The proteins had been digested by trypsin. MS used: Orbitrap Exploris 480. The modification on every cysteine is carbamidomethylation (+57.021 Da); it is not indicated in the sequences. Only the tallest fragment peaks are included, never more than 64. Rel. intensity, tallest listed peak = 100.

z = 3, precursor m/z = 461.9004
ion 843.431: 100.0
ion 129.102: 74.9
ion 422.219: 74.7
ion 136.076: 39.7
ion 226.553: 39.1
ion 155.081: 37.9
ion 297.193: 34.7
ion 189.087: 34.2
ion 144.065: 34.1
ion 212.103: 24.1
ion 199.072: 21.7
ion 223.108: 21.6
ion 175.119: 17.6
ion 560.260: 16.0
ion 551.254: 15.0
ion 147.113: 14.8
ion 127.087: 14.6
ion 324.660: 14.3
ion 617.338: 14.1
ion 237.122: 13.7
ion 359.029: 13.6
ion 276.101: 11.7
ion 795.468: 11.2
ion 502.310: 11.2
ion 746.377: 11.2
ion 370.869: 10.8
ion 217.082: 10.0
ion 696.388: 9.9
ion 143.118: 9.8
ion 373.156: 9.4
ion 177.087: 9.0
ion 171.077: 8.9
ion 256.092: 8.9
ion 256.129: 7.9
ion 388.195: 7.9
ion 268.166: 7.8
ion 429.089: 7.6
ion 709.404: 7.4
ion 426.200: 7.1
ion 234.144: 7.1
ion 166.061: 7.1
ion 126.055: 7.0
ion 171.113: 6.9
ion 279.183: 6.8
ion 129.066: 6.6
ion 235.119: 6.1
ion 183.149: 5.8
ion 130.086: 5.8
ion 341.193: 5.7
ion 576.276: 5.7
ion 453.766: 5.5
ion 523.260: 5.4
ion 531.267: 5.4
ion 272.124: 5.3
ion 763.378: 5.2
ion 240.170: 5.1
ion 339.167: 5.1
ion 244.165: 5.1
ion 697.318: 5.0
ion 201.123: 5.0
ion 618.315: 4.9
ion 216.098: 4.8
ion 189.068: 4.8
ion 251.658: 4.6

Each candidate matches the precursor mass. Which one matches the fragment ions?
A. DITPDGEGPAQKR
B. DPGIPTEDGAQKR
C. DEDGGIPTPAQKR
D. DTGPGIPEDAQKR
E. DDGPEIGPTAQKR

D
Matched fragment ions of the b and y series: 3 for A, 3 for B, 3 for C, 8 for D and 3 for E.

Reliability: 99%
Identified fragments: y1 at 175.119; a2 at 189.087; b2-18 at 199.072; int(GPG) at 212.103; b2 at 217.082; y4^2 at 251.658; b3-18 at 256.092; int(TGP) at 256.129; int(PGI) at 268.166; y10^3 at 370.869; y7^2 at 422.219; y4 at 502.310; y5 at 617.338; y6 at 746.377; y7 at 843.431